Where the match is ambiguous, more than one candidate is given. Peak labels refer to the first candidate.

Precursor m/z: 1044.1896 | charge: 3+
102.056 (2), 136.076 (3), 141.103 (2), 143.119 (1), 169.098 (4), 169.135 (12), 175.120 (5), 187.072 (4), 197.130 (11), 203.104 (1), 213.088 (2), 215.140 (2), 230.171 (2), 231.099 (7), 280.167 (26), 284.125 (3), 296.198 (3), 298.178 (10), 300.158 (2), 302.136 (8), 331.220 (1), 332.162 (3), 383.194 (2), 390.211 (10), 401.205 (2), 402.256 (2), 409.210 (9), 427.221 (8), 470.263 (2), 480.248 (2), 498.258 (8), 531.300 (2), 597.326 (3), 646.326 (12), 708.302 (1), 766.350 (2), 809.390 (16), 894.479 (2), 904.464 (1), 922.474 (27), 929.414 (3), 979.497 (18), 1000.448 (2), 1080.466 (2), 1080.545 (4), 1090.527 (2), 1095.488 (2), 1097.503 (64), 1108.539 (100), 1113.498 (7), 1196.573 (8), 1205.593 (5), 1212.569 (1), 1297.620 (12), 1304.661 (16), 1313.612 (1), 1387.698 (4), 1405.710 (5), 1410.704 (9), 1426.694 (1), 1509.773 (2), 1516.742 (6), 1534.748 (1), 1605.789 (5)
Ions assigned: no ion series assigned
Proposed peptide: no confident match

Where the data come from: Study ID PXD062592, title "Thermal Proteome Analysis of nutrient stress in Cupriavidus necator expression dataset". The biological material was derived from Cupriavidus necator H16. Sample conditions: strain: H16; material: cells. The protease here was trypsin. Recorded on Q Exactive. The software merged each recognised isotope cluster into one peak at charge 1.